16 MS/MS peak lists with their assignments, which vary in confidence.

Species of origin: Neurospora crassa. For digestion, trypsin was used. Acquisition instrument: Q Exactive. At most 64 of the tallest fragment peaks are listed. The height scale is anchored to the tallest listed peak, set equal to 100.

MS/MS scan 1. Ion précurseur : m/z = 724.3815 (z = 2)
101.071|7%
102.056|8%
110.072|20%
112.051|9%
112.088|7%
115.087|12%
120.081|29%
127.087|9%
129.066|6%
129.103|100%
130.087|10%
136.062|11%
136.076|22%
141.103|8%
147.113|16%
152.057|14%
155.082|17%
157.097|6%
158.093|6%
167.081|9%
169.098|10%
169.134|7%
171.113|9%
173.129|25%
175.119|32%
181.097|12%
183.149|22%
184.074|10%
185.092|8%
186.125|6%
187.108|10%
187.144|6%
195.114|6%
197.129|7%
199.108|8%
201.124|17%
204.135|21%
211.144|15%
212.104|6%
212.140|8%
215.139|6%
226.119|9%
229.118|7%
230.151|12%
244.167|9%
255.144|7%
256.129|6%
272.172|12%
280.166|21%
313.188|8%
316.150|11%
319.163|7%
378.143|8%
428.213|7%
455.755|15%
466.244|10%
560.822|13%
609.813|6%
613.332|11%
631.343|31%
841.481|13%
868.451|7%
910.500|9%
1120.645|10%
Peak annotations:
y(1): 147.113
y(2): 204.135
y(3): 319.163
y(6): 631.343
y(8): 841.481
y(11)++: 609.813
b(2): 230.151
y(1)-H2O: 129.103
y(1)-NH3: 130.087
y(2)-H2O: 186.125
y(2)-NH3: 187.108
y(6)-H2O: 613.332
y(9)-H3PO4: 910.500
y(9)-H3PO4++: 455.755
y(11)-H3PO4: 1120.645
y(11)-H3PO4++: 560.822
b(2)-H2O: 212.140
internal PSK: 313.188
internal PLS[Phospho]: 378.143
internal PSKD: 428.213
ID: TKPLS[Phospho]PLPSKDGK - 0.99
Modifications: phosphorylation on S5
Mass error: +0.1 ppm
Backbone bonds with an ion: 6 of 12
Taxon: Neurospora crassa

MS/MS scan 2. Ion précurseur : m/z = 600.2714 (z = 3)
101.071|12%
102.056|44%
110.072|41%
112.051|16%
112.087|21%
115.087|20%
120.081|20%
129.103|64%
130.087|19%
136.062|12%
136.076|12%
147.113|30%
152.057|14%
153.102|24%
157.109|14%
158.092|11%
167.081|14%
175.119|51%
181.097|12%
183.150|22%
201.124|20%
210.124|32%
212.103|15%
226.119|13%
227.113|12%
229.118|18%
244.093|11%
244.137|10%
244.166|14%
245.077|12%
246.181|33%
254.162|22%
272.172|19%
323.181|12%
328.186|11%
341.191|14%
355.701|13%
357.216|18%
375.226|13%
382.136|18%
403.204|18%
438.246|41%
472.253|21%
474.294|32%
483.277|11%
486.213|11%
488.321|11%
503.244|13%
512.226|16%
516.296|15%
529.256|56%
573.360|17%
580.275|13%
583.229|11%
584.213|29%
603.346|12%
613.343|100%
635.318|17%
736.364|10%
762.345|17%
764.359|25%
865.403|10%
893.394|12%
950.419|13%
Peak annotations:
y(1): 147.113
y(2): 246.181
y(3): 375.226
y(4): 474.294
y(5): 573.360
y(1)-H2O: 129.103
y(1)-NH3: 130.087
y(3)-H2O: 357.216
immonium E: 102.056
ID: KVVEDS[Phospho]EDDEVVEVK - 0.90
Modifications: phosphorylation on S6
Mass error: +0.1 ppm
Backbone bonds with an ion: 5 of 14
Taxon: Neurospora crassa

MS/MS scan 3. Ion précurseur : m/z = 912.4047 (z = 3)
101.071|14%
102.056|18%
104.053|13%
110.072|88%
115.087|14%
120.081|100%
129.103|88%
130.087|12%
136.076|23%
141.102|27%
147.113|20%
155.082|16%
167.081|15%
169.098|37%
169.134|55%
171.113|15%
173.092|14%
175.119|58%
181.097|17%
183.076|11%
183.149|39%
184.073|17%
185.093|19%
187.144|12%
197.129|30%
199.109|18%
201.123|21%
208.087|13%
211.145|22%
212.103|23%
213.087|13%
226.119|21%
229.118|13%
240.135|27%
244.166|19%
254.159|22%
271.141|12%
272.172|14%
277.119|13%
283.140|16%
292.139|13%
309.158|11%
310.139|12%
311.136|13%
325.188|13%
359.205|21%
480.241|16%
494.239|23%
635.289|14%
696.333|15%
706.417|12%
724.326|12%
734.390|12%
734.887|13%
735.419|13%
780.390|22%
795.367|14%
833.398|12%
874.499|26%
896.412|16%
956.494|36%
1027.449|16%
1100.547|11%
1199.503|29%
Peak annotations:
y(1): 175.119
y(6): 724.326
y(7): 795.367
y(8): 896.412
y(9): 1027.449
y(11): 1199.503
b(6): 696.333
b(9)++: 494.239
b(2)-NH3: 199.109
internal PGH: 292.139
immonium E: 102.056
immonium M: 104.053
immonium H: 110.072
ID: KSST[Phospho]VIPGHMMSSIGDMTASTEMTR - 0.45 or KSS[Phospho]TVIPGHMMSSIGDMTASTEMTR - 0.25 or KS[Phospho]STVIPGHMMSSIGDMTASTEMTR - 0.20
Positional isomers that this scan does not fully resolve.
Taxon: Neurospora crassa

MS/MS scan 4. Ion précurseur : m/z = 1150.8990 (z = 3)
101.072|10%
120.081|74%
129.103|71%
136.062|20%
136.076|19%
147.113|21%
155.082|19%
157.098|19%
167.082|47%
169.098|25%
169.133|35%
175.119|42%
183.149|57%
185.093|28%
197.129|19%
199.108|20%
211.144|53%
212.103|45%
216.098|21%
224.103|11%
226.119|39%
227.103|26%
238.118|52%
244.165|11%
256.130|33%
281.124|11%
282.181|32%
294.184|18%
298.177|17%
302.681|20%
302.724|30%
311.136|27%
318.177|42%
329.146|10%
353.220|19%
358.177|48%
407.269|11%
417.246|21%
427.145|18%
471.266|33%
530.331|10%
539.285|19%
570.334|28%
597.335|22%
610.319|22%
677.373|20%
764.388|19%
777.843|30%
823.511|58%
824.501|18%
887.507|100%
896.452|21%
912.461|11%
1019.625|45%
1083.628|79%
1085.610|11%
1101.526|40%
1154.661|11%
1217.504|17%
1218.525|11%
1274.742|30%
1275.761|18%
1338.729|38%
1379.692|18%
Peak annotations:
y(1): 147.113
y(3): 318.177
y(4): 417.246
y(5): 530.331
y(6): 677.373
y(8): 887.507
y(10): 1083.628
y(11): 1154.661
y(13): 1338.729
b(11): 1217.504
y(1)-H2O: 129.103
y(10)-CH4SO: 1019.625
y(13)-CH4SO: 1274.742
b(2)-NH3: 211.144
internal PSA-H2O: 238.118
internal PSA: 256.130
internal PLA: 282.181
internal PVP: 294.184
internal SPL: 298.177
internal PGSS: 329.146
internal PLAA: 353.220
internal PIM[Oxidation]: 358.177
internal PVPI: 407.269
internal PIM[Oxidation]L: 471.266
internal PGSSPL: 539.285
internal PIM[Oxidation]LV: 570.334
immonium Y: 136.076
ID: VKESTSS[Phospho]PSAYPGSSPLAATNPSAPVPIM[Oxidation]LVGNK - 0.40 or VKESTS[Phospho]SPSAYPGSSPLAATNPSAPVPIM[Oxidation]LVGNK - 0.10 or VKESTSSPS[Phospho]AYPGSSPLAATNPSAPVPIM[Oxidation]LVGNK - 0.10 or VKES[Phospho]TSSPSAYPGSSPLAATNPSAPVPIM[Oxidation]LVGNK - 0.10 or anything else - 0.30
Positional isomers that this scan does not fully resolve.

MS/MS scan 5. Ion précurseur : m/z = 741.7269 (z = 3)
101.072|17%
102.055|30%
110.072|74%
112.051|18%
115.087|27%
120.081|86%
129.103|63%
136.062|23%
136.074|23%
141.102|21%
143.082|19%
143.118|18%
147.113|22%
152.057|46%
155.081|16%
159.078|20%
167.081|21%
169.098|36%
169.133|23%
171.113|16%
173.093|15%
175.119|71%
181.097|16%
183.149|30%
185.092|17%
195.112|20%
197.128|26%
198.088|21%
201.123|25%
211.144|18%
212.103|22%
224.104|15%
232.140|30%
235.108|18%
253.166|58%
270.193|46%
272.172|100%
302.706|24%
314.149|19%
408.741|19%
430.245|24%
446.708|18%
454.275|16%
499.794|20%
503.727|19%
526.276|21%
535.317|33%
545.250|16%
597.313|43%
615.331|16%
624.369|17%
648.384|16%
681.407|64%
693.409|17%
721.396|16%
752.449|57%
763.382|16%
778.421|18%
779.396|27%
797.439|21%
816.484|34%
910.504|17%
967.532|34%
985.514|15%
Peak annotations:
y(1): 175.119
y(2): 272.172
b(2): 270.193
b(6): 648.384
b(8)++: 408.741
y(4)-H3PO4: 454.275
y(7)-H3PO4: 681.407
y(8)-H3PO4: 752.449
y(10)-H3PO4: 910.504
y(11)-H3PO4: 967.532
b(2)-NH3: 253.166
b(10)-H2O++: 499.794
b(11)-H2O++: 535.317
ID: LRPPPSPALSAAGSAAGGLLS[Phospho]PR - 0.90
Modifications: phosphorylation on S21
Mass error: +0.7 ppm
Backbone bonds with an ion: 5 of 22
Taxon: Neurospora crassa

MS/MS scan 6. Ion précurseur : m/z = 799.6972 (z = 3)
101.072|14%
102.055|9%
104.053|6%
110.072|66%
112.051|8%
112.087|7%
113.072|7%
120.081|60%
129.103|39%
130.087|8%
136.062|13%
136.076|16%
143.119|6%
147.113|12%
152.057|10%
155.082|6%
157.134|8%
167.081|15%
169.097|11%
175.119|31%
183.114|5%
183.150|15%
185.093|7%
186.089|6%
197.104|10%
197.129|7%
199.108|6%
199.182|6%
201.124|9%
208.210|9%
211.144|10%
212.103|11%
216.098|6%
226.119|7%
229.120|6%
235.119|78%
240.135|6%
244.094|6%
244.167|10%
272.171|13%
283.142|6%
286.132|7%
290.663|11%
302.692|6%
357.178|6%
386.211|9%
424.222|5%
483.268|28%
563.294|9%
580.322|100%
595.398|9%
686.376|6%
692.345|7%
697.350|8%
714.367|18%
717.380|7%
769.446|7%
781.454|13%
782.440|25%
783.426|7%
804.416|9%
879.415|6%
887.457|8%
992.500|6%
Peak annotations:
y(1): 175.119
y(3): 386.211
y(4): 483.268
y(5): 580.322
y(5)++: 290.663
y(6): 717.380
y(7): 804.416
b(2): 235.119
y(5)-NH3: 563.294
b(8)-H3PO4: 879.415
b(9)-H3PO4: 992.500
internal DL-CO: 201.124
internal PN: 212.103
internal QD-CO: 216.098
internal DL: 229.120
internal QD: 244.094
internal IQD: 357.178
immonium Q: 101.072
immonium M: 104.053
immonium H: 110.072
immonium R-NH3: 112.087
immonium F: 120.081
ID: HPS[Phospho]FTQQAIQDLM[Oxidation]SHPPPNR - 0.60 or HPSFT[Phospho]QQAIQDLM[Oxidation]SHPPPNR - 0.30
Positional isomers that this scan does not fully resolve.
Taxon: Neurospora crassa

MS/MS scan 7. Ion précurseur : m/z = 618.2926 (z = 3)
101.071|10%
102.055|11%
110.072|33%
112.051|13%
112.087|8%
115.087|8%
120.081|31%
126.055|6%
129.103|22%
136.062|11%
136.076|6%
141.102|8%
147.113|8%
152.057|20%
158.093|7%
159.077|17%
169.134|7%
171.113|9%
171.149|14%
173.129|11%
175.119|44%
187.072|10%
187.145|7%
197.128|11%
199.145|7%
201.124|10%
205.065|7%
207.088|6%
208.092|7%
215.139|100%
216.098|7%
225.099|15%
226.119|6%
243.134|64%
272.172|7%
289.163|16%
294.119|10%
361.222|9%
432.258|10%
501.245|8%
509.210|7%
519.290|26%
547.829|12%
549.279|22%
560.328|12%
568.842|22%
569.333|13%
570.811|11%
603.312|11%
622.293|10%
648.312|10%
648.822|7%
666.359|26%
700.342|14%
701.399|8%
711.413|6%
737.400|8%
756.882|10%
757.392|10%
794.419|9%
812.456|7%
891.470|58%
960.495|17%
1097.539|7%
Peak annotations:
y(1): 175.119
y(3): 361.222
y(4): 432.258
y(5): 519.290
y(6): 666.359
y(7): 737.400
y(8): 794.419
y(9): 891.470
b(2): 243.134
y(1)-NH3: 158.093
y(10)-H3PO4: 960.495
y(11)-H3PO4++: 549.279
y(14)-H3PO4++: 700.342
y(15)-H3PO4++: 756.882
a(2): 215.139
internal SA: 159.077
internal LS-CO: 173.129
internal LS: 201.124
internal SH-H2O: 207.088
internal SQ: 216.098
internal SH: 225.099
internal PGA: 226.119
immonium Q: 101.071
immonium E: 102.055
immonium H: 110.072
immonium R-NH3: 112.087
immonium F: 120.081
ID: IELSQSHS[Phospho]PGAFSASVR - 0.99
Modifications: phosphorylation on S8
Mass error: +2.3 ppm
Backbone bonds with an ion: 9 of 16
Taxon: Neurospora crassa

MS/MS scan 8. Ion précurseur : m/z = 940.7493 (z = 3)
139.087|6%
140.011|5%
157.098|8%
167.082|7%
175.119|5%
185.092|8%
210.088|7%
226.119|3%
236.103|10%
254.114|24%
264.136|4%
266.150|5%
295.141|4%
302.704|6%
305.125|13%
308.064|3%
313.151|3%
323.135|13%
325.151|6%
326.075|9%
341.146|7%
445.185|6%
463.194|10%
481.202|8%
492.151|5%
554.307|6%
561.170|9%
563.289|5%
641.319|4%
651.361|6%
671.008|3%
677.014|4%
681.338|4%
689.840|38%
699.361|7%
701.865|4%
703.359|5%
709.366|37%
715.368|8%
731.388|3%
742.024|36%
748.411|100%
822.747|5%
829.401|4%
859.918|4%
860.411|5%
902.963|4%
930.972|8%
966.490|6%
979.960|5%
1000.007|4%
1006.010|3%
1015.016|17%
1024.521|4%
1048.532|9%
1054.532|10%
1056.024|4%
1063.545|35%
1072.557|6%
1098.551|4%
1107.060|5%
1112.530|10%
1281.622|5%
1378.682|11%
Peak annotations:
y(1): 175.119
y(6): 554.307
y(7): 651.361
y(8): 748.411
y(21)++: 979.960
y(24)++: 1112.530
b(3): 326.075
y(8)-NH3: 731.388
y(15)-H3PO4++: 701.865
y(21)-H3PO4++: 930.972
y(22)-H3PO4++: 966.490
y(23)-H3PO4++: 1015.016
y(24)-H3PO4++: 1063.545
y(25)-H3PO4++: 1107.060
b(3)-H2O: 308.064
b(4)-H3PO4: 325.151
b(5)-H2O: 492.151
internal PAG: 226.119
internal PPA: 266.150
ID: ASS[Phospho]PSSPPAGGSTGVSSARPSS[Phospho]PPPPGGAR - 0.40 or ASS[Phospho]PSSPPAGGSTGVSSARPS[Phospho]SPPPPGGAR - 0.10 or AS[Phospho]SPSSPPAGGSTGVSSARPSS[Phospho]PPPPGGAR - 0.10 or ASS[Phospho]PSSPPAGGSTGVS[Phospho]SARPSSPPPPGGAR - 0.10 or anything else - 0.30
Positional isomers that this scan does not fully resolve.

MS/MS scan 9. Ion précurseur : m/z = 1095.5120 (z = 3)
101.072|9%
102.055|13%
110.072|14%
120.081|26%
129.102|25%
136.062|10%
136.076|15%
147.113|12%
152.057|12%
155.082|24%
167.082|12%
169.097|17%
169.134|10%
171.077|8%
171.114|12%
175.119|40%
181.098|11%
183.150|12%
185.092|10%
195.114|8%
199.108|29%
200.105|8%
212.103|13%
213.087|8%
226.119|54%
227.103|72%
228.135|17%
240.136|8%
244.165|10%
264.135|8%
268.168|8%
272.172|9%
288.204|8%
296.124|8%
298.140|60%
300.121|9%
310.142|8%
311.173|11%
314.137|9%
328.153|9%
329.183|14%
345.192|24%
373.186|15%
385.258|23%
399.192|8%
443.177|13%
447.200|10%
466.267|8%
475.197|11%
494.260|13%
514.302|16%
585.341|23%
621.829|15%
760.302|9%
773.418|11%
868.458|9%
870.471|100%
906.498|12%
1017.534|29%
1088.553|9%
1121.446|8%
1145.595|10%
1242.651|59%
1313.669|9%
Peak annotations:
y(1): 175.119
y(5): 585.341
y(7): 773.418
y(8): 870.471
y(9): 1017.534
y(11): 1145.595
y(12): 1242.651
y(12)++: 621.829
b(7): 760.302
y(17)-H3PO4++: 868.458
b(2)-H2O: 171.077
b(3)-H2O: 300.121
internal APG: 226.119
internal SEP-H2O: 296.124
internal PEA: 298.140
internal SEP: 314.137
internal PGAF: 373.186
internal SEPE: 443.177
immonium E: 102.055
immonium F: 120.081
ID: TSEPESEPSPLPEAIT[Phospho]PEAPGAFPSTPAIER - 0.75 or TSEPESEPS[Phospho]PLPEAITPEAPGAFPSTPAIER - 0.15
Positional isomers that this scan does not fully resolve.
Taxon: Neurospora crassa

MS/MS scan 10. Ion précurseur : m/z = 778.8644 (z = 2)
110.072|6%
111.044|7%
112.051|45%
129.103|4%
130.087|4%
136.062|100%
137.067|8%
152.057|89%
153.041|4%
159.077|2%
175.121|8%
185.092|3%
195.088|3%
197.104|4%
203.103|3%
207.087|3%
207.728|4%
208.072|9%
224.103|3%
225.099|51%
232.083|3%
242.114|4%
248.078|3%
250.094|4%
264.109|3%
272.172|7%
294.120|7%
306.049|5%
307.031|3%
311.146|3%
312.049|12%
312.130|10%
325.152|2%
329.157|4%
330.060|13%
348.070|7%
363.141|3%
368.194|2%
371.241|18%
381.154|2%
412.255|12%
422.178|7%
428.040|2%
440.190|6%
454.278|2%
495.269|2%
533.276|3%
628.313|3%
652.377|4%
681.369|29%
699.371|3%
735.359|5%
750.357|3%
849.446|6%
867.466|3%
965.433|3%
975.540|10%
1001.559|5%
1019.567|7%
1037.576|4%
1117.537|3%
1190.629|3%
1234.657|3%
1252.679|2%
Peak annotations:
y(1): 175.121
y(3): 371.241
y(6): 750.357
y(10): 1117.537
y(13)++: 735.359
b(2): 225.099
b(3): 312.130
b(4): 440.190
y(4)-H3PO4: 454.278
y(6)-H3PO4: 652.377
y(10)-H3PO4: 1019.567
y(12)-H3PO4: 1234.657
b(2)-H2O: 207.087
b(3)-H2O: 294.120
b(4)-H2O: 422.178
a(2): 197.104
internal QPAA: 368.194
immonium H: 110.072
ID: SHSQPAAQPTT[Phospho]PVR - 0.90 or SHSQPAAQPT[Phospho]TPVR - 0.05
Positional isomers that this scan does not fully resolve.
Modifications: phosphorylation on T11
Mass error: -0.1 ppm
Backbone bonds with an ion: 7 of 13
Taxon: Neurospora crassa

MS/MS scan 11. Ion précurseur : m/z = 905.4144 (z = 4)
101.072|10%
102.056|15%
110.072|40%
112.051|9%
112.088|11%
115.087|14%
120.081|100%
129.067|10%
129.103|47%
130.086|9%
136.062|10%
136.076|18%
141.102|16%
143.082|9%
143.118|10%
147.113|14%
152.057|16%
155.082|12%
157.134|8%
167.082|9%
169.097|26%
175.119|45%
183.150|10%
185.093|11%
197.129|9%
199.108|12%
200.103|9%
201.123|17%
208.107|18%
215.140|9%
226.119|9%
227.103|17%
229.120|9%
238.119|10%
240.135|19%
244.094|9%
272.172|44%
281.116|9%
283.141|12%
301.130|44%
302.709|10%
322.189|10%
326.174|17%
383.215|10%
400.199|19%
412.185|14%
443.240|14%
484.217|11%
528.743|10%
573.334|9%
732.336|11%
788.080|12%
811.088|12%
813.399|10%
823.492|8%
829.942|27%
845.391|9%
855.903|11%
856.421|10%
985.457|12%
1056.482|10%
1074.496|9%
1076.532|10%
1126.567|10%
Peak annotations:
y(1): 175.119
y(2): 272.172
y(5): 573.334
y(7): 823.492
y(10): 1126.567
y(15)++: 813.399
b(2): 301.130
b(3): 400.199
b(7): 732.336
b(11): 1074.496
b(11)-H2O: 1056.482
b(11)-H2O++: 528.743
internal PAN: 283.141
internal PANE: 412.185
immonium E: 102.056
immonium H: 110.072
immonium R-NH3: 112.088
immonium F: 120.081
immonium Y: 136.076
ID: YHVSSTGPSSALES[Phospho]PANEVGASHFGMDHIITSPR - 0.45 or YHVSSTGPS[Phospho]SALESPANEVGASHFGMDHIITSPR - 0.20 or YHVSSTGPSS[Phospho]ALESPANEVGASHFGMDHIITSPR - 0.15 or anything else - 0.20
Positional isomers that this scan does not fully resolve.

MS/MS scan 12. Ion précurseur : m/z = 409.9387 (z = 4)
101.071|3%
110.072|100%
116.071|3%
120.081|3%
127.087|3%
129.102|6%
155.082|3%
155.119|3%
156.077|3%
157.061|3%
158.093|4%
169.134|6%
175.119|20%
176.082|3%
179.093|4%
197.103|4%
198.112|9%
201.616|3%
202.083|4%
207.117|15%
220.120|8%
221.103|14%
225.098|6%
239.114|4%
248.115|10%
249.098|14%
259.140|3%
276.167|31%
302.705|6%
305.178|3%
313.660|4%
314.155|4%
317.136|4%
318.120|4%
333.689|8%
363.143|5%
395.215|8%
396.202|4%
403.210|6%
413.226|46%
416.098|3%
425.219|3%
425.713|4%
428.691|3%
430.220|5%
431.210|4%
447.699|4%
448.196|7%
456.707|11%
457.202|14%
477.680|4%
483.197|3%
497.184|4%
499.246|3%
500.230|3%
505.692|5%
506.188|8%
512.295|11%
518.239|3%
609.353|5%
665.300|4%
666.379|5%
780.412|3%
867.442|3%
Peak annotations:
y(1): 175.119
y(2): 276.167
y(3): 413.226
y(3)++: 207.117
y(4): 512.295
y(5): 609.353
y(5)++: 305.178
y(6)++: 333.689
y(7): 780.412
y(8): 867.442
y(1)-NH3: 158.093
y(2)-NH3: 259.140
y(3)-H2O: 395.215
y(3)-NH3: 396.202
y(3)-H2O++: 198.112
y(8)-H2O++: 425.219
y(8)-NH3++: 425.713
b(2)-H2O: 248.115
b(2)-NH3: 249.098
b(3)-NH3: 416.098
b(8)-NH3++: 477.680
b(9)-H2O++: 505.692
b(9)-NH3++: 506.188
a(1): 101.071
internal GP-CO: 127.087
internal GP: 155.082
internal SH-CO: 197.103
internal SN: 202.083
internal HT-H2O: 221.103
internal SH: 225.098
internal HT: 239.114
immonium H: 110.072
ID: QHS[Phospho]ISHSNGPVHTR - 0.55 or QHSIS[Phospho]HSNGPVHTR - 0.30 or QHSISHS[Phospho]NGPVHTR - 0.15
Positional isomers that this scan does not fully resolve.
Taxon: Neurospora crassa

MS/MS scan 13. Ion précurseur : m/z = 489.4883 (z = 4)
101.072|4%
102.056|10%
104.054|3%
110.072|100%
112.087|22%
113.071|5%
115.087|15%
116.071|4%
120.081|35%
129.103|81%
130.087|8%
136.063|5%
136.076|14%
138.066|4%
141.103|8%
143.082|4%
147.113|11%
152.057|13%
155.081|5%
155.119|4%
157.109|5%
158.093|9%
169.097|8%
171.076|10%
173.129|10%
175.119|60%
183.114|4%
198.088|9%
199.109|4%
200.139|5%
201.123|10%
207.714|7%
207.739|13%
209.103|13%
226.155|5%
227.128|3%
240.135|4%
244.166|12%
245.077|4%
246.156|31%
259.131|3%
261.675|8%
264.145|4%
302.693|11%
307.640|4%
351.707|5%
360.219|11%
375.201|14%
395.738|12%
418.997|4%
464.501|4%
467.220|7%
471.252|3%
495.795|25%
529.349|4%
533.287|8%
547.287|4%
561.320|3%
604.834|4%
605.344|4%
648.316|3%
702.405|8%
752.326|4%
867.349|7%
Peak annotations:
y(1): 175.119
y(6)++: 360.219
y(7)++: 395.738
y(9)++: 495.795
y(10)++: 561.320
y(11)++: 604.834
b(2): 209.103
b(3)+++: 113.071
y(1)-H2O: 157.109
y(1)-NH3: 158.093
y(6)-NH3: 702.405
y(6)-NH3++: 351.707
immonium Q: 101.072
immonium M: 104.054
immonium H: 110.072
immonium R-NH3: 112.087
ID: HAKS[Phospho]QDSMSIAPPRPPR - 0.95 or HAKSQDS[Phospho]MSIAPPRPPR - 0.05
Positional isomers that this scan does not fully resolve.
Modifications: phosphorylation on S4
Mass error: -0.2 ppm
Backbone bonds with an ion: 8 of 16
Taxon: Neurospora crassa

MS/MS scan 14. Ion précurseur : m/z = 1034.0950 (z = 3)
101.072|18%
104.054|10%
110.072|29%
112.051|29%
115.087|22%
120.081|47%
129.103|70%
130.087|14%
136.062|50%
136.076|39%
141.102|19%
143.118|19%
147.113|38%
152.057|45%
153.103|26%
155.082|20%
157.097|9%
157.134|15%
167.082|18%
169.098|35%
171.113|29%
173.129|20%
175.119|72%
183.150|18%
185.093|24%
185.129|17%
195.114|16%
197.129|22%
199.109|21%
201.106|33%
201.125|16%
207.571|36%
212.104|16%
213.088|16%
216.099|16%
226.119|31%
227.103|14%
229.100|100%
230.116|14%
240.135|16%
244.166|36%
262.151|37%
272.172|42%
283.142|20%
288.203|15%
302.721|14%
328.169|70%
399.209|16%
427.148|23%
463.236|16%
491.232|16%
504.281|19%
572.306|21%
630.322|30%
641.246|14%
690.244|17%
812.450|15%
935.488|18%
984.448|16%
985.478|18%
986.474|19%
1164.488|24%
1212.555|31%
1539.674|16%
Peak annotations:
y(1): 175.119
y(2): 262.151
y(4): 504.281
y(10): 1212.555
b(2): 185.129
y(13)-H3PO4: 1539.674
y(20)-H3PO4++: 1164.488
a(2): 157.134
immonium M: 104.054
immonium H: 110.072
immonium Y: 136.076
ID: IAPMVYPSC[Carbamidomethyl]ETDVES[Phospho]EPETEHDLESR - 0.70 or IAPMVYPS[Phospho]C[Carbamidomethyl]ETDVESEPETEHDLESR - 0.10 or IAPMVYPSC[Carbamidomethyl]ET[Phospho]DVESEPETEHDLESR - 0.05
Positional isomers that this scan does not fully resolve.
Taxon: Neurospora crassa

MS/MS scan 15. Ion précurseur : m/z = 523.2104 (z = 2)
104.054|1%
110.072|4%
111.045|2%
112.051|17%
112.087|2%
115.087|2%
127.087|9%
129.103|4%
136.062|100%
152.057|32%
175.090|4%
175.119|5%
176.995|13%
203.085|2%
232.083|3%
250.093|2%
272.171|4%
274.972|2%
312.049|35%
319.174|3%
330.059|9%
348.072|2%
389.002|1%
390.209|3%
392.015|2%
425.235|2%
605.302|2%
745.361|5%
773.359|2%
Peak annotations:
y(1): 175.119
y(3): 319.174
y(4): 390.209
y(6): 605.302
b(2): 203.085
y(8)-H3PO4: 745.361
a(2): 175.090
immonium M: 104.054
immonium R-NH3: 112.087
ID: AMS[Phospho]ASQAGSR - 0.85 or anything else - 0.15
Modifications: phosphorylation on S3
Mass error: +0.3 ppm
Backbone bonds with an ion: 5 of 9
Taxon: Neurospora crassa

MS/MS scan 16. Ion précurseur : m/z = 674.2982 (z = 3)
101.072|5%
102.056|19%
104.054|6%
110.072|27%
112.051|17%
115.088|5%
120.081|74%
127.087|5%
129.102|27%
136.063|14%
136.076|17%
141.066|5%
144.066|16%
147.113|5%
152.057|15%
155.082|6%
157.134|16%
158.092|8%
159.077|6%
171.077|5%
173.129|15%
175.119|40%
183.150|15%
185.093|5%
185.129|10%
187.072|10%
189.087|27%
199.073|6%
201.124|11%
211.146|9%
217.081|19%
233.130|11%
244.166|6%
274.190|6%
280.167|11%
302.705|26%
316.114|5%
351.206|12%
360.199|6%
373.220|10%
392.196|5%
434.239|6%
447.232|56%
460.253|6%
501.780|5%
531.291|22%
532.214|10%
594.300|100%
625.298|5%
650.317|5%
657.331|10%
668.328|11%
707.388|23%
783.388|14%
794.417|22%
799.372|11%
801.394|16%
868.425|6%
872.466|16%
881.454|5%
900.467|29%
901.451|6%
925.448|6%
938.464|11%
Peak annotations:
y(1): 175.119
y(3): 360.199
y(4): 447.232
y(5): 594.300
y(6): 707.388
y(7): 794.417
y(8): 881.454
y(9): 938.464
b(2): 217.081
y(1)-NH3: 158.092
b(2)-H2O: 199.073
b(7)-H3PO4: 668.328
a(2): 189.087
internal TG-H2O: 141.066
internal TG: 159.077
internal SL-CO: 173.129
internal PL-CO: 183.150
internal SL: 201.124
internal PL: 211.146
immonium E: 102.056
immonium F: 120.081
ID: DTPLS[Phospho]ATSETGSSLFSNAR - 0.35 or DTPLSATS[Phospho]ETGSSLFSNAR - 0.20 or DTPLSATSET[Phospho]GSSLFSNAR - 0.15 or DTPLSAT[Phospho]SETGSSLFSNAR - 0.15
Positional isomers that this scan does not fully resolve.
Taxon: Neurospora crassa